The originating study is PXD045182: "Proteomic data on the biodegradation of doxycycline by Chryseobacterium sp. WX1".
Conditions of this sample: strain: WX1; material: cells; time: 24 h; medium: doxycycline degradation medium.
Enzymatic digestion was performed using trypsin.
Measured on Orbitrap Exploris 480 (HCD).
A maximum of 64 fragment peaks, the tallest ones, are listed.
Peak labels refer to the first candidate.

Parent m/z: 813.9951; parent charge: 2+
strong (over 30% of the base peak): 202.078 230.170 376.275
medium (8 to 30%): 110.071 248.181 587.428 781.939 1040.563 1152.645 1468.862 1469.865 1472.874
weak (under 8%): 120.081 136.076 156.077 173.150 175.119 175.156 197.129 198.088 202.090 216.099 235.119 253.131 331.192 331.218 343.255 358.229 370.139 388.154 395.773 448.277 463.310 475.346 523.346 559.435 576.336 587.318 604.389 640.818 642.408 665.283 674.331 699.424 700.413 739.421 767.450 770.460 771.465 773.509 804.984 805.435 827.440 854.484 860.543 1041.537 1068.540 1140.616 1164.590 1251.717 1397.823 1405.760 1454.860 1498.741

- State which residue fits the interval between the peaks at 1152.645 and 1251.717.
  A gap of 99.072 fits valine (V), residue mass 99.068.

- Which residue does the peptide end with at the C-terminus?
  The residue is lysine (K).

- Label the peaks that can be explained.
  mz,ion
376.275,y1 +K[TMT6plex]
475.346,y2 +V
604.389,y3 +E
767.450,y4 +Y
854.484,y5 +S
1040.563,y6 +W
587.428,b1 +[TMT6plex]-K[TMT6plex]
773.509,b2 +W
860.543,b3 +S
1152.645,b5 +YE
1251.717,b6 +V
559.435,a1
804.984,precursor-18^2
136.076,Imm-Y
230.170,cleaved tag

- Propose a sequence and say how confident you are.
  [TMT6plex]-K[TMT6plex]WSYEVK[TMT6plex], probability 99%

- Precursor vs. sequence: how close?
  Theory gives m/z 813.9948; the error is then +0.4 ppm.

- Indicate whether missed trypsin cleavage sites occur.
  Missed cleavage count: 1; located after K1.

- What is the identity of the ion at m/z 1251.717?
  The peak at m/z 1251.717 comes from b6, that is, the first 6 residues (KWSYEV), charge 1+.